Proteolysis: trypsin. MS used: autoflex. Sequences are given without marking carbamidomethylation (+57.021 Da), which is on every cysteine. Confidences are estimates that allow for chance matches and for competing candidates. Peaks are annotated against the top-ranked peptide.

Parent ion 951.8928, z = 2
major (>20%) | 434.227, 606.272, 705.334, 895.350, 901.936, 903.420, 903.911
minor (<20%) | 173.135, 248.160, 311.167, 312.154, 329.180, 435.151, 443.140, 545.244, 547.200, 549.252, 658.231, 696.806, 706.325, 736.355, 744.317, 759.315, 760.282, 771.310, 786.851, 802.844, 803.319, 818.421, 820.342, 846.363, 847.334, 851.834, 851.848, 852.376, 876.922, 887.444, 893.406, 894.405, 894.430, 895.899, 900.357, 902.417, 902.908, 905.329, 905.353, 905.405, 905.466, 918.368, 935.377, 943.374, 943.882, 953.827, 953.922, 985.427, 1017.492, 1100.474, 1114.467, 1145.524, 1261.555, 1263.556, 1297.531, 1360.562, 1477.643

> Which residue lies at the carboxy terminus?
K, that is, lysine.

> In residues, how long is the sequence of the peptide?
It has 17 residues.

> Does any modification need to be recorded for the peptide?
Yes, it is modified: phosphorylation on S9.

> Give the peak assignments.
248.16 is y2; 434.23 is y4; 549.25 is y5; 606.27 is y6; 705.33 is y7; 818.42 is y8; 985.43 is y9; 1114.47 is y10; 851.83 is y15++; 895.35 is y16++; 329.18 is b3; 918.37 is b8; 1297.53 is b11; 887.44 is y9-H3PO4; 1145.52 is y11-H3PO4; 802.84 is y15-H3PO4++; 846.36 is y16-H3PO4++; 311.17 is b3-H2O; 312.15 is b3-NH3; 771.31 is b7-H2O; 900.36 is b8-H2O; 1100.47 is b10-H3PO4; 902.91 is parent-H3PO4++; 943.37 is parent-NH3++; 943.88 is parent-NH3++ isotope

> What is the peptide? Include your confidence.
ISQSEDEES[+79.9663]IVGDGETK - almost certain

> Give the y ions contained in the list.
y2, y4, y5, y6, y7, y8, y9, y10, y15 and y16.